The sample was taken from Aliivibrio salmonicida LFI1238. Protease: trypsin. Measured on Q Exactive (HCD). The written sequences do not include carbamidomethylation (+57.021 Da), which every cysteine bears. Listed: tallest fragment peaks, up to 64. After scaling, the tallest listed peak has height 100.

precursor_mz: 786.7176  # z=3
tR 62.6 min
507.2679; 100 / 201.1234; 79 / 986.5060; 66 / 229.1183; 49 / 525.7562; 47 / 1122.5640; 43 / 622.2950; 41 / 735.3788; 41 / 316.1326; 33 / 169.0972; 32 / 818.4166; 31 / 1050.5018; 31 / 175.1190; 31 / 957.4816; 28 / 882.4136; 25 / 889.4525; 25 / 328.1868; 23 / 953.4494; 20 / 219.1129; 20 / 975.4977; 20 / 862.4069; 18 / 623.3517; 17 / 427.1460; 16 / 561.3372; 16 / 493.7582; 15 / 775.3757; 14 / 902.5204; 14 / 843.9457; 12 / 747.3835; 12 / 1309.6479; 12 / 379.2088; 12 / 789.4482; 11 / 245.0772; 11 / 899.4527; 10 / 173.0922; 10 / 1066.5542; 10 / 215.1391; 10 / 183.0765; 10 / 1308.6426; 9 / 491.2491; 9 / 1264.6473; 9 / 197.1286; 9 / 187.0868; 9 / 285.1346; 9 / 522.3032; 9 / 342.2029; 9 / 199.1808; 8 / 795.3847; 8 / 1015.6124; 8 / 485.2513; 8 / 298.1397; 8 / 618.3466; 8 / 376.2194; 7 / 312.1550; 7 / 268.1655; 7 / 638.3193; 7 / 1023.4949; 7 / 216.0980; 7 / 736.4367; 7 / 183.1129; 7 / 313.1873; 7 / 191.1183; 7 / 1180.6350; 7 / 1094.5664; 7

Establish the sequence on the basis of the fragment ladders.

The 3+ precursor ion, m/z 786.7176, has neutral mass 2357.131 Da.

The y ions, taken from the C-terminus, build up from water plus a proton (19.018):
y1 175.1190: +156.1012 = R
y3 379.2088: +204.0898 = tentatively F + G, order unknown
y ion 507.2679: +128.0591 = tentatively Q, or A + G, order unknown
y ion 622.2950: +115.0271 = D
y ion 735.3788: +113.0838 = L/I
y ion 882.4136: +147.0348 = M(+15.99)
y ion 953.4494: +71.0358 = A
y ion 1050.5018: +97.0524 = P
Last y ion to MH+: 1307.64 = a gap, left open

b series | from N-terminus | start H+ (1.007):
b2 229.1183: +228.1110 = tentatively D + L/I, or E + V, or M + P, order unknown
b3 328.1868: +99.0685 = V
b4 491.2491: +163.0623 = Y
b5 638.3193: +147.0702 = F
b6 775.3757: +137.0564 = H
b7 862.4069: +87.0312 = S
b8 975.4977: +113.0908 = L/I
b9 1122.5640: +147.0663 = F
b10 1308.6426: +186.0786 = W

What the steps support is [228.1110 Da]VYFHSLFWPAM(ox)LD[128.0591 Da][204.0898 Da]R; they leave the rest open. Each L may be isoleucine.

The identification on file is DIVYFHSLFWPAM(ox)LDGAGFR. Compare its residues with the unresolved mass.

228.1110: DI, 228.111 by calculation
128.0591: GA, 128.059 by calculation
204.0898: GF, 204.090 by calculation
Whole peptide: calculated 2357.130 Da, measured 2357.131.

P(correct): 0.99
Peaks accounted for: 175.12 y(1), 379.21 y(3), 507.27 y(5), 622.30 y(6), 735.38 y(7), 882.41 y(8), 953.45 y(9), 1050.50 y(10), 525.76 y(10)++, 229.12 b(2), 328.19 b(3), 491.25 b(4), 638.32 b(5), 775.38 b(6), 862.41 b(7), 975.50 b(8), 1122.56 b(9), 1308.64 b(10), 818.42 y(8)-CH4SO, 889.45 y(9)-CH4SO, 986.51 y(10)-CH4SO, 493.76 y(10)-CH4SO++, 957.48 b(8)-H2O, 201.12 a(2), 747.38 a(6), 1094.57 a(9), 169.10 internal PA, 285.13 internal FH, 316.13 internal PAM(ox), 485.25 internal FHSL, 1309.65 b(10) isotope
Likely interfering peptide: MKDDEWM(ox)DILDTNLTSIFR (3+), giving 522.30 y(4), 623.35 y(5), 736.44 y(6), 1066.55 y(9)